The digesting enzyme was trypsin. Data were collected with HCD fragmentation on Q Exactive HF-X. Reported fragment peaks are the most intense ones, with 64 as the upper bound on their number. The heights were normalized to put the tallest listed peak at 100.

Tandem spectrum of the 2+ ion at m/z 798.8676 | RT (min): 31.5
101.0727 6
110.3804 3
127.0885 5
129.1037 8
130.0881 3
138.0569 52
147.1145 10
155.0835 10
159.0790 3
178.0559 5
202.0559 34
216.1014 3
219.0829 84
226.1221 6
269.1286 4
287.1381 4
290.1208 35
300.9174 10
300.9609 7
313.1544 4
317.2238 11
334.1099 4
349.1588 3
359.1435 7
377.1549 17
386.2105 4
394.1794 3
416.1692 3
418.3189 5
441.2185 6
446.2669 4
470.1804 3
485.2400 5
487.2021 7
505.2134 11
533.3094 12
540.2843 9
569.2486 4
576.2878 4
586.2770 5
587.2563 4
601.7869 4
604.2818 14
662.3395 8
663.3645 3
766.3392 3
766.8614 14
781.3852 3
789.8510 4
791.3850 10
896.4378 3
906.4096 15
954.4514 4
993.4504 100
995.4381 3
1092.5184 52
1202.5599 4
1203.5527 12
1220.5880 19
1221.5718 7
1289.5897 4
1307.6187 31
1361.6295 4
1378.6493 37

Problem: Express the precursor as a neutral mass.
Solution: The expression (m/z − 1.00728) × 2 evaluates to 1595.721 Da.

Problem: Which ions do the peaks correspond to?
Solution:
* 101.0727 = Q immonium
* 129.1037 = y1-18
* 130.0881 = y1-17
* 147.1145 = y1
* 155.0835 = b2-64
* 159.0790 = internal-AS
* 216.1014 = internal-SQ
* 219.0829 = b2
* 226.1221 = b3-64
* 269.1286 = internal-ASQ-18
* 287.1381 = internal-ASQ
* 290.1208 = b3
* 313.1544 = b4-64
* 317.2238 = y3
* 349.1588 = a4
* 359.1435 = b4-18
* 377.1549 = b4
* 386.2105 = internal-ASQV
* 446.2669 = y4
* 487.2021 = b5-18
* 505.2134 = b5
* 540.2843 = b6-64
* 576.2878 = a6
* 586.2770 = b6-18
* 587.2563 = b6-17
* 601.7869 = y11-18(2+)
* 604.2818 = b6
* 662.3395 = y6
* 789.8510 = p-18(2+)
* 791.3850 = y7
* 906.4096 = y8
* 993.4504 = y9
* 1092.5184 = y10
* 1202.5599 = y11-18
* 1203.5527 = y11-17
* 1220.5880 = y11
* 1289.5897 = y12-18
* 1307.6187 = y12
* 1361.6295 = y13-17
* 1378.6493 = y13

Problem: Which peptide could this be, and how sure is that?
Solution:
1. AM(ox)ASQVSDEESEGLK (99%)

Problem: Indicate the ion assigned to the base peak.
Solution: The ion observed at m/z 993.4504 is y9. It represents the last 9 residues (SDEESEGLK), charge 1+.

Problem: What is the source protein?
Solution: Protein GrpE (grpE, A0AAW9JZN9, Carnobacterium maltaromaticum), residues 94 to 108.

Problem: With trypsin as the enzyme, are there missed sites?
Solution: No missed cleavages.